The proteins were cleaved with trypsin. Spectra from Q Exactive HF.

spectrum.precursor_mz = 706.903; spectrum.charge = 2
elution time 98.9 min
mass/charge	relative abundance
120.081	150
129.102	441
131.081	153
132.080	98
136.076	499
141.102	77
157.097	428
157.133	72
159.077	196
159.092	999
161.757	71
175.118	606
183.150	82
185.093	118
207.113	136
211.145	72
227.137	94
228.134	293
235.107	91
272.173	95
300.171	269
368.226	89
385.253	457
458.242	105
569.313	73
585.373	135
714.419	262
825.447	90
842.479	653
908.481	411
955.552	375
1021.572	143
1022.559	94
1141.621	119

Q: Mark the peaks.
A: 175.118 y1+ +R, 385.253 y3+ +PL, 585.373 y5+ +SI, 714.419 y6+ +E, 842.479 y7+ +Q, 955.552 y8+ +L, 1141.621 y9+ +W, 159.077 b2+ +SA, 458.242 b4+ +LW, 368.226 y3-NH3+, 825.447 y7-NH3+, 131.081 a2+, 183.150 IP-CO internal, 211.145 IP internal, 300.171 LW internal, 159.092 Imm-W

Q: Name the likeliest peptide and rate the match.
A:
- SALWLQESIPLR, 0.90